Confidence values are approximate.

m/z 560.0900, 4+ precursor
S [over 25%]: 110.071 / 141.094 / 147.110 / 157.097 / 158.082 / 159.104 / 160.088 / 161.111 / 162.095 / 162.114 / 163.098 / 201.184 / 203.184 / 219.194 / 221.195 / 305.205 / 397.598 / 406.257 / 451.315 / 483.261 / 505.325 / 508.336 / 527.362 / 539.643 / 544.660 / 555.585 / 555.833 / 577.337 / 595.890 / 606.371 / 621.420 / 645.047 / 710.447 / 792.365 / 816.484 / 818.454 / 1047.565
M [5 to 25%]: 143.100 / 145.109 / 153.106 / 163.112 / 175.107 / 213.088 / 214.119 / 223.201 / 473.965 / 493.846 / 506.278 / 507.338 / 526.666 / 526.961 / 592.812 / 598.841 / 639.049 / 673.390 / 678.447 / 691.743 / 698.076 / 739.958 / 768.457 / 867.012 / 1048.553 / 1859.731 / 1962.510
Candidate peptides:
#1 (itraq8)-TVTPDTQHK(itraq8)LGK(itraq8) (secure, 99%)
Molecular formula: C78[13C]21H169N26[15N]3O28
Theoretical neutral mass: 2236.3307 Da
Error: +0.1 ppm
Explained intensity: 49%
Neutral mass: 2236.331 Da
Order taken from the database: P4-D5, T6-Q7
Peaks accounted for: 816.484 is y_9²⁺, 539.643 is b_9³⁺, 451.315 is y_1, 508.336 is y_2, 621.420 is y_3, 555.833 is parent-NH3⁴⁺, 595.890 is y_5²⁺, 505.325 is b_2, 606.371 is b_3, 527.362 is y_4²⁺, 110.071 is Imm-H, 397.598 is y_5³⁺, 544.660 is y_9³⁺, 555.585 is parent-H2O⁴⁺, 1047.565 is b_7, 818.454 is b_5, 577.337 is b_10³⁺, 710.447 is y_7²⁺, 406.257 is b_1, 473.965 is y_7³⁺, 592.812 is b_8²⁺, 213.088 is internal-PD, 867.012 is y_10²⁺, 1048.553 is b_7 iso1

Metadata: Source organism: Phaeodactylum tricornutum. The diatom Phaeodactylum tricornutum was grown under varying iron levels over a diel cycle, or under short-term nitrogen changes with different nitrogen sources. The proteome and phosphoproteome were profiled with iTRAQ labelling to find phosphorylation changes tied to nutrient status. MS/MS acquired on LTQ Orbitrap Velos.